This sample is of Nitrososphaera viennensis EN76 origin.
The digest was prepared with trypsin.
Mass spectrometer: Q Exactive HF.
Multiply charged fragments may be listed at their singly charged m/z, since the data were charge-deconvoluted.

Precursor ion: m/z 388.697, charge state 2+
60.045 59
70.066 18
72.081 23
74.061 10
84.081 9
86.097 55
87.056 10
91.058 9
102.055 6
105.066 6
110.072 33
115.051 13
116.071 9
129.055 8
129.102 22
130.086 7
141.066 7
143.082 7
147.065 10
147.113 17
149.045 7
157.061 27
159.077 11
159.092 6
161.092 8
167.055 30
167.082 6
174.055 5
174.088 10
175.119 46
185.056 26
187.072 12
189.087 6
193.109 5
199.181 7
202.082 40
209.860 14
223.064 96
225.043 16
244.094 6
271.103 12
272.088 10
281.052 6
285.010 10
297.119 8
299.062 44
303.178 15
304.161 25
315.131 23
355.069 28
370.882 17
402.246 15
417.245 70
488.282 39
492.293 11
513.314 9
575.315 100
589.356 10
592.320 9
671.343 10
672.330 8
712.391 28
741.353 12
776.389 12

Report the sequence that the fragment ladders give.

The precursor, m/z 388.697 with charge state 2+, has neutral mass 775.379 Da.

The y series is read from the C-terminus and starts from water plus a proton (19.018):
y1 175.119: +156.101 = R
y2 304.161: +129.042 = E
y3 417.245: +113.084 = L/I
y4 488.282: +71.037 = A
y5 575.315: +87.033 = S
Mass difference, last y ion to MH+: 201.07 = a gap (could be N + S, in either order)

These steps get as far as [201.07 Da]SALER, leaving the gaps open. L = Leu or Ile.

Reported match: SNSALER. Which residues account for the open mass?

SN accounts for the 201.07 gap (calc. 201.075).
Total: 775.382 Da calculated, 775.379 Da from the precursor.

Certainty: 99%
Peaks accounted for: 575.315 is y5 | 417.245 is y3 | 60.045 is a1 | 86.097 is imm. L/I | 175.119 is y1 | 202.082 is b2 | 488.282 is y4 | 185.056 is b2-NH3 | 304.161 is y2 | 271.103 is b3-H2O | 776.389 is precursor | 159.077 is int(SA) | 272.088 is b3-NH3 | 174.088 is a2 | 87.056 is imm. N | 671.343 is y6-H2O | 672.330 is y6-NH3 | 141.066 is int(SA-H2O) | 102.055 is imm. E